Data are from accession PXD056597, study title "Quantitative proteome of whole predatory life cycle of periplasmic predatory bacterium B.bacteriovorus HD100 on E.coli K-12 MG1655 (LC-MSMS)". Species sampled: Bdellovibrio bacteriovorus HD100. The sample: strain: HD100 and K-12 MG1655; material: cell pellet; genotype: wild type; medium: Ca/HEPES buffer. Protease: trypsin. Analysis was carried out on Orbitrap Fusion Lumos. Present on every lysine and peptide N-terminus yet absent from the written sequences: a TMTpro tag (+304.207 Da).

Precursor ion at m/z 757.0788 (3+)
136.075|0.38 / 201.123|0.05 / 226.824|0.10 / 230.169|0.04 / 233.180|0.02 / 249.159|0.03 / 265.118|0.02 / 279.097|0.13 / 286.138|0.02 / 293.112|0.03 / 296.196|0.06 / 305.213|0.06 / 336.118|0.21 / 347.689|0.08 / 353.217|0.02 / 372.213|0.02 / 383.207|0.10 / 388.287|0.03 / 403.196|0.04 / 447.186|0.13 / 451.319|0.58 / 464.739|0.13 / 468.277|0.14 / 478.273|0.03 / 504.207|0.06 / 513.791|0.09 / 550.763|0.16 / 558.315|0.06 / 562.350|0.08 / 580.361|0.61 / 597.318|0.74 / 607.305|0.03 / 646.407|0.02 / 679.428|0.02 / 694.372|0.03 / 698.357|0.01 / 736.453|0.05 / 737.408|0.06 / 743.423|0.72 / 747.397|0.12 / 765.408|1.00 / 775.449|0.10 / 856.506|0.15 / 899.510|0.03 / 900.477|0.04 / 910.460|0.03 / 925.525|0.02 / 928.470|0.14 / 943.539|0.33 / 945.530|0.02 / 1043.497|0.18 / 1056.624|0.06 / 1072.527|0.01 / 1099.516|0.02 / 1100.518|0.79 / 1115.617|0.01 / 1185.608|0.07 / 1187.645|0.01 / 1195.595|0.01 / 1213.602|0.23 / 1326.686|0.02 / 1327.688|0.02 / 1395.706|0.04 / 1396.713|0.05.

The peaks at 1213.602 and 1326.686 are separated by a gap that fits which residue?
Peak-to-peak difference 113.084; matches leucine or isoleucine (L/I), residue mass 113.084.

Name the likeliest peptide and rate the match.
1) YEPAYDGLISLYEK 99%

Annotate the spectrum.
{"immonium Y": 136.08, "IS internal": 201.12, "YE-CO internal": 265.12, "YD internal": 279.10, "DGL internal": 286.14, "YE internal": 293.11, "whole tag": 305.21, "YDG internal": 336.12, "y_3^2": 372.21, "PAYD internal": 447.19, "y_1": 451.32, "b_1": 468.28, "PAYDG internal": 504.21, "y_2-H2O": 562.35, "y_2": 580.36, "b_2": 597.32, "b_3": 694.37, "a_4": 737.41, "y_3": 743.42, "b_4-H2O": 747.40, "b_4": 765.41, "y_4": 856.51, "a_5": 900.48, "b_5-H2O": 910.46, "y_5-H2O": 925.53, "b_5": 928.47, "y_5": 943.54, "b_6": 1043.50, "y_6": 1056.62, "a_7": 1072.53, "b_7": 1100.52, "a_8": 1185.61, "b_8-H2O": 1195.60, "b_8": 1213.60, "b_9": 1326.69, "b_9+i": 1327.69, "b_10-H2O": 1395.71, "b_10-H2O+i": 1396.71}

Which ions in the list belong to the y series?
y1, y2, y3, y4, y5 and y6.

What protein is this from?
Probable O-linked GlcNAc transferase (Bd3840, Q6MGT2), residues 239 to 252.

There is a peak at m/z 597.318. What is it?
m/z 597.318 is labelled b_2, which refers to the first 2 residues (YE), charge 1+.